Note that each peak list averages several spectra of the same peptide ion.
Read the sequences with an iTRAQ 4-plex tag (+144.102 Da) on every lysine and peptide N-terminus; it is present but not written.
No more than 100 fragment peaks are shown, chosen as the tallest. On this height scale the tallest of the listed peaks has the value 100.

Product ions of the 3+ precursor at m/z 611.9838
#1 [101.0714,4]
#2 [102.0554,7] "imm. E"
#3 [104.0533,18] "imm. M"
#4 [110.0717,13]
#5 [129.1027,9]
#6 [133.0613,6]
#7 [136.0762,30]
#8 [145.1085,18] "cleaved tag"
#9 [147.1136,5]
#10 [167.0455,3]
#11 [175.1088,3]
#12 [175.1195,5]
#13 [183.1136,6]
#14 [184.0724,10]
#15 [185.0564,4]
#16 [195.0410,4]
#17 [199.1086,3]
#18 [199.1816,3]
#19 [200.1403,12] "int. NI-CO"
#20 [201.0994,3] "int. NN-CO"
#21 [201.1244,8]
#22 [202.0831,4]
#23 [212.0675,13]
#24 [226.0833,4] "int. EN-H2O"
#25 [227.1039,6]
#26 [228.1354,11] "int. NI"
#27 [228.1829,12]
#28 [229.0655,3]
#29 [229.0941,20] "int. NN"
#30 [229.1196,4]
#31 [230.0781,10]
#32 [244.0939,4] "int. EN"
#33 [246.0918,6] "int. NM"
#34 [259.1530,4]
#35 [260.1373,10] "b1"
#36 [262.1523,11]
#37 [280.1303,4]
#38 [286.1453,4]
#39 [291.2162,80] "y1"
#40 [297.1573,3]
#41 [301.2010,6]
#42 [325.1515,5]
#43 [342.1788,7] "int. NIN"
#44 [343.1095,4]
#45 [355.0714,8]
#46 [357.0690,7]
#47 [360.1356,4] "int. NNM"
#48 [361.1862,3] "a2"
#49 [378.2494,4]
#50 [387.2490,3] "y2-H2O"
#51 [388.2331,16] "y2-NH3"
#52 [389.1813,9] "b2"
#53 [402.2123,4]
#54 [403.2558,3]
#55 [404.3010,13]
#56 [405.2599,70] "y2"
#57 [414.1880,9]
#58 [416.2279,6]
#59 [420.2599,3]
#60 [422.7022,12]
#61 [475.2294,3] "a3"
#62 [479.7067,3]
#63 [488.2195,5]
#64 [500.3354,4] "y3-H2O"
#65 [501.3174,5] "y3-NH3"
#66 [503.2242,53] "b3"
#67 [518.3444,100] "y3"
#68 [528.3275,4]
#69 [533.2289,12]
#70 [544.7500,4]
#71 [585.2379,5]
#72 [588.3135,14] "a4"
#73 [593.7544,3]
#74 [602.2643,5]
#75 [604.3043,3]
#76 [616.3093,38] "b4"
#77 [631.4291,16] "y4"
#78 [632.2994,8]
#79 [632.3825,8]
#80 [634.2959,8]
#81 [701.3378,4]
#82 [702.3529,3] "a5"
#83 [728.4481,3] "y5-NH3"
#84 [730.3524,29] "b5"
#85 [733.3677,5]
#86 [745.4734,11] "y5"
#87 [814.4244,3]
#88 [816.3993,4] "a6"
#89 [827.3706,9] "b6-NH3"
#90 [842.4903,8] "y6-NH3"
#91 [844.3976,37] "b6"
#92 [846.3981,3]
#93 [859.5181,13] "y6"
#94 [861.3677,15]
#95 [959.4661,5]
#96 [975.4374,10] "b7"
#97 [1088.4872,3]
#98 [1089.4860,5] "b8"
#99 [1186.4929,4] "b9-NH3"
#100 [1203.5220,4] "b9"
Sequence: DENINNMNNILNK, 99%
Modified residues: only the fixed ones; Elemental formula: C70[13C]6H128N22[15N]2O26S; Theoretical neutral mass: 1832.9294 Da; Order not shown by the fragments: none

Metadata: Sample from Plasmodium falciparum. The fragments were produced by HCD.